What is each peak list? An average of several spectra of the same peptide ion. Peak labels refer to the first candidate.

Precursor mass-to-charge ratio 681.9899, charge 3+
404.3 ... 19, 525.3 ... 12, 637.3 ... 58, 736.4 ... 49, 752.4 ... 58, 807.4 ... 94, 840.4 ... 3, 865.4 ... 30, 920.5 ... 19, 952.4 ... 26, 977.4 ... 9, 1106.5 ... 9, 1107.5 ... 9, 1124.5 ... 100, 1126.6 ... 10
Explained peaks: 404.3: b8++, 525.3: y9-H2O++, 637.3: b6+, 736.4: b7+, 752.4: y6+, 807.4: b8+, 865.4: y7+, 920.5: b9+, 952.4: y8+, 977.4: b10+, 1106.5: y10-H2O+, 1107.5: y10-NH3+, 1124.5: y10+
Leading candidate: HANPC(+57.02)GVAIGN(+0.98)SILDAYDR
Reliability: 0.90
Mods: carbamidomethylation on C5 and deamidation on N11
Formula: C86H134N26O30S
Theoretical neutral mass: 2042.9480 Da
Protein: Bifunctional purine biosynthesis protein PurH (purH, P15639)

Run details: Sample organism: Escherichia coli. Fragmentation used: HCD. Low-resolution MS/MS; allow 0.5 m/z on fragment masses.